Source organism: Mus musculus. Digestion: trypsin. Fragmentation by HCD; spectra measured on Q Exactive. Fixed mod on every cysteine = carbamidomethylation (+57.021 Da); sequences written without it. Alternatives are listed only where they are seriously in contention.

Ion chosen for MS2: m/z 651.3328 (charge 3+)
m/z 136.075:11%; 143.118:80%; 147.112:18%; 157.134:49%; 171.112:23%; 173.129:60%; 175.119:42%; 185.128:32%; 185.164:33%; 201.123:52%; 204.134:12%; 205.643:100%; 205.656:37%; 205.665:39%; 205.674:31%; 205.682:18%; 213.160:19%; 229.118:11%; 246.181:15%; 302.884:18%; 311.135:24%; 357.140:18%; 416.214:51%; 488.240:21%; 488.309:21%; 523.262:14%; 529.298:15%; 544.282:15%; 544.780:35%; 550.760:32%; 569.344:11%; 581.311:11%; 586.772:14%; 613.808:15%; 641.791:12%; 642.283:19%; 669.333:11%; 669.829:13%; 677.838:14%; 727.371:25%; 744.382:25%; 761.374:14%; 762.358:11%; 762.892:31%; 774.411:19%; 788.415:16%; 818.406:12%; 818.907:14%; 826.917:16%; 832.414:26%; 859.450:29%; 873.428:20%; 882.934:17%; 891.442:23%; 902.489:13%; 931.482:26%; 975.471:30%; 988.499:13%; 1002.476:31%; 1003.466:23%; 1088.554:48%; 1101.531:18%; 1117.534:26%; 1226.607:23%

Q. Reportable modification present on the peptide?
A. Modifications to report: none.

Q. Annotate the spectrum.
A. 147.11 = y1; 761.37 = y6; 832.41 = y7; 931.48 = y8; 1226.61 = y11; 613.81 = y11++; 677.84 = y12++; 727.37 = y13++; 762.89 = y14++; 826.92 = y15++; 891.44 = y16++; 171.11 = b2; 818.41 = y15-NH3++; 882.93 = y16-NH3++; 143.12 = a2; 818.91 = y15-NH3++ iso1

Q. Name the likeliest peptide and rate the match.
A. GIEQAVQSHAVAEEEARK, 99%